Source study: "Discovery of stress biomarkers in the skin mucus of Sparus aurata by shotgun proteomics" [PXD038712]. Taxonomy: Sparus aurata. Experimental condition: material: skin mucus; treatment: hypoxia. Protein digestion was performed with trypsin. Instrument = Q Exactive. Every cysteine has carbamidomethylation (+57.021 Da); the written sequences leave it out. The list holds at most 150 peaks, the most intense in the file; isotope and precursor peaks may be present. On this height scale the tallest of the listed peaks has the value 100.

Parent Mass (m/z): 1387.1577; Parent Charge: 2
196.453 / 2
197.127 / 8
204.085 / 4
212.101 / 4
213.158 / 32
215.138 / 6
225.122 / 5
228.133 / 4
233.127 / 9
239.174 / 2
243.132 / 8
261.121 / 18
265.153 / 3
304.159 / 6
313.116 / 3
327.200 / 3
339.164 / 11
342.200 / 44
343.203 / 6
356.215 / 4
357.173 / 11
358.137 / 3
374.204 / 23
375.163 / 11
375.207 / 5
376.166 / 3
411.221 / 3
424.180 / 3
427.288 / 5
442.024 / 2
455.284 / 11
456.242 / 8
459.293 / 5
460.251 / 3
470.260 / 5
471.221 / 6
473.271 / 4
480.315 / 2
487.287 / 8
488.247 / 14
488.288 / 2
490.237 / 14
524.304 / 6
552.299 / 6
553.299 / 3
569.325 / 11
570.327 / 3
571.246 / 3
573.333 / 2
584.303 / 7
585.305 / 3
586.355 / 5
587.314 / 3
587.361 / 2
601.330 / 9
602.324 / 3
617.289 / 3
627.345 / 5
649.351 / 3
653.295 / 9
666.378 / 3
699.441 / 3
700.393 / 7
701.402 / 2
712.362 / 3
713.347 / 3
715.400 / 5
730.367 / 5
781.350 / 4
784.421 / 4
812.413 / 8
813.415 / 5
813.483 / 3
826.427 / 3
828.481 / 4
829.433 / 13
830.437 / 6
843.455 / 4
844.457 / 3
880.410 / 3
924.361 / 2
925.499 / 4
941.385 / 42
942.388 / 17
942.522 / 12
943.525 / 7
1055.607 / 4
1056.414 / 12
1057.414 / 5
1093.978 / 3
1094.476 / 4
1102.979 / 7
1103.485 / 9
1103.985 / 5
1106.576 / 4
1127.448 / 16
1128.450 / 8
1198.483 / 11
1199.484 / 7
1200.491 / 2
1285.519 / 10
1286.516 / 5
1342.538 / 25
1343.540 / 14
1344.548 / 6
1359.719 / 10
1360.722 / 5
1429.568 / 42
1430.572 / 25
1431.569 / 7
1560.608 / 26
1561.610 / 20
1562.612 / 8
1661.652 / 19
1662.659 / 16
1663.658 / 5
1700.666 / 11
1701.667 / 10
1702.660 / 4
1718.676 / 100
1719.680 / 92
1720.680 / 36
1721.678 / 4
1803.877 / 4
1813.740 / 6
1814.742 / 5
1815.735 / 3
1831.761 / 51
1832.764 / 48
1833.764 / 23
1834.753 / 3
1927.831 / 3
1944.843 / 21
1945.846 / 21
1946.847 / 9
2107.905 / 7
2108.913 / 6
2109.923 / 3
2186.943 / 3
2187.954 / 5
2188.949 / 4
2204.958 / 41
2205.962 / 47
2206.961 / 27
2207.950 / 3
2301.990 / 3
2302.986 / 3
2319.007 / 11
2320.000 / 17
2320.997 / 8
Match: VIEINPYLLGTMSGSAADCQYWER
Est. probability: 99%
Elemental formula: C122H185N31O39S2 | Error: +4.4 ppm | Bond coverage: 21 of 23 | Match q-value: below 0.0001 | From protein: Proteasome subunit beta (PSMB8, A0A671XE71) | Protein's organism: Sparus aurata | Observed mass: 2772.301 Da
Ion assignments: 212.101 int NP, 213.158 b2, 215.138 int IE-CO, 225.122 int IE-H2O, 228.133 int IN, 233.127 int PY-CO, 243.132 int IE, 261.121 int PY, 304.159 y2, 339.164 int EIN-H2O, 342.200 b3, 343.203 b3 13C, 356.215 int IEI, 357.173 int EIN, 374.204 int PYL, 375.163 int NPY, 375.207 int PYL 13C, 376.166 int NPY 13C, 427.288 a4, 455.284 b4, 470.260 int IEIN, 487.287 int PYLL, 488.247 int INPY, 488.288 int PYLL 13C, 490.237 y3, 552.299 b5-NH3, 553.299 b5-NH3 13C, 569.325 b5, 570.327 b5 13C, 649.351 b6-NH3, 653.295 y4, 666.378 b6, 781.350 y5, 812.413 b7-NH3, 813.415 b7-NH3 13C, 829.433 b7, 830.437 b7 13C, 924.361 y6-NH3, 925.499 b8-NH3, 941.385 y6, 942.388 y6 13C, 942.522 b8, 943.525 b8 13C, 1055.607 b9, 1056.414 y7, 1057.414 y7 13C, 1093.978 y19-H2O^2, 1094.476 y19-H2O^2 13C, 1102.979 y19^2, 1103.485 y19^2 13C, 1103.985 y19^2 13C2, 1127.448 y8, 1128.450 y8 13C, 1198.483 y9, 1199.484 y9 13C, 1200.491 y9 13C2, 1285.519 y10, 1286.516 y10 13C, 1342.538 y11, 1343.540 y11 13C, 1344.548 y11 13C2, 1429.568 y12, 1430.572 y12 13C, 1431.569 y12 13C2, 1560.608 y13, 1561.610 y13 13C, 1562.612 y13 13C2, 1661.652 y14, 1662.659 y14 13C, 1663.658 y14 13C2, 1700.666 y15-H2O, 1701.667 y15-H2O 13C, 1702.660 y15-H2O 13C2, 1718.676 y15, 1719.680 y15 13C, 1720.680 y15 13C2, 1721.678 y15 13C3, 1813.740 y16-H2O, 1814.742 y16-H2O 13C, 1815.735 y16-H2O 13C2, 1831.761 y16, 1832.764 y16 13C, 1833.764 y16 13C2, 1834.753 y16 13C3, 1927.831 y17-NH3, 1944.843 y17, 1945.846 y17 13C, 1946.847 y17 13C2, 2107.905 y18, 2108.913 y18 13C, 2109.923 y18 13C2, 2186.943 y19-H2O, 2187.954 y19-H2O 13C, 2188.949 y19-H2O 13C2, 2204.958 y19, 2205.962 y19 13C, 2206.961 y19 13C2, 2207.950 y19 13C3, 2301.990 y20-NH3, 2302.986 y20-NH3 13C, 2319.007 y20, 2320.000 y20 13C, 2320.997 y20 13C2